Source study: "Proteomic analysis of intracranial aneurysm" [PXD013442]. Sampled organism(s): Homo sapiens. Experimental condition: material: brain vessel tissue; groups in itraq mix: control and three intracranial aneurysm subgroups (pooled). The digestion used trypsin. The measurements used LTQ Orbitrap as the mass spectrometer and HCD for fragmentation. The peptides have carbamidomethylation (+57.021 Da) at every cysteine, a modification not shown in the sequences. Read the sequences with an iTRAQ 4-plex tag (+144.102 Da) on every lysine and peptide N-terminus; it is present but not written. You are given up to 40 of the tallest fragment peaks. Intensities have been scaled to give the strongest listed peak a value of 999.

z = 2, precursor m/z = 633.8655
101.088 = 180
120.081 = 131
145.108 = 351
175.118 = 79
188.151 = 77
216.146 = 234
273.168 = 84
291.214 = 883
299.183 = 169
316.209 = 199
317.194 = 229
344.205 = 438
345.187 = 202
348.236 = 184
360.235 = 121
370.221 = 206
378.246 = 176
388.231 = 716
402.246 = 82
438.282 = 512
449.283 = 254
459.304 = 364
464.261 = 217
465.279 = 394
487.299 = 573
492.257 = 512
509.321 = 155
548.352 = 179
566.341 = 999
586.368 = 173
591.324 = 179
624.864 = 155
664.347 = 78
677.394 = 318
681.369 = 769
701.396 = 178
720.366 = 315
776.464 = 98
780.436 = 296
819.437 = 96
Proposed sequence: ATAVVDGAFK
ID confidence: 99%
Also possible: none found
Molecular formula: C52[13C]6H95N13[15N]2O16
Theoretical neutral mass: 1265.7223 Da
Source protein: Peroxiredoxin-2 (PRDX2, P32119)
Residues: 17-26
Annotation:
291.214: y1
438.282: y2
509.321: y3
566.341: y4
681.369: y5
780.436: y6
216.146: b1
317.194: b2
388.231: b3
487.299: b4
586.368: b5
701.396: b6
664.347: y5-NH3
299.183: b2-H2O
370.221: b3-H2O
188.151: a1
360.235: a3
459.304: a4
624.864: precursor-H2O²⁺
120.081: Imm-F
145.108: intact tag